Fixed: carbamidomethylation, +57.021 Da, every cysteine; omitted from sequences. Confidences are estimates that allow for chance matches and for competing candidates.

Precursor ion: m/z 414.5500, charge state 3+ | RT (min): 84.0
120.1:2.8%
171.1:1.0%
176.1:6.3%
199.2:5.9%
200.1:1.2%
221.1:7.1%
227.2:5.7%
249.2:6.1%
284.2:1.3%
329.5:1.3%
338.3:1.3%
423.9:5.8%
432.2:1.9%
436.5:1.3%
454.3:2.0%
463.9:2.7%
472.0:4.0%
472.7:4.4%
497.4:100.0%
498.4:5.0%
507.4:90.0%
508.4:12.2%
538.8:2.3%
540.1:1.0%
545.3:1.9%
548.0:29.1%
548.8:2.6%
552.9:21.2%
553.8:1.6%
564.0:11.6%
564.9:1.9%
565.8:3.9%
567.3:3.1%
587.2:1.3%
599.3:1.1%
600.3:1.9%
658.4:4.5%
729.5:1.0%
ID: FTFAAHLYSGK [very strong]
Monoisotopic mass: 1240.6241 Da; Intensity explained: 43%; Bond coverage: 5 of 10; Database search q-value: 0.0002; Protein match: Valine--tRNA ligase (valS, Q6MQK8); Species: Bdellovibrio bacteriovorus; Neutral mass: 1240.628 Da
Ion assignments: 221.1 is a2, 249.2 is b2, 423.9 is y8^2, 454.3 is y4, 497.4 is y9^2, 538.8 is y10-H2O^2, 548.0 is y10^2, 567.3 is y5

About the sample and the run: Sample conditions: organism: Bdellovibrio bacteriovorus; material: cells; extract: sucrose gradient top fraction (soluble cytosolic proteins); method: LTQ Orbitrap Velos, CID, 120 min stepped gradient. The digesting enzyme was trypsin. Peptide fragmentation: CID. The fragment scans are low resolution (about ±0.5 m/z).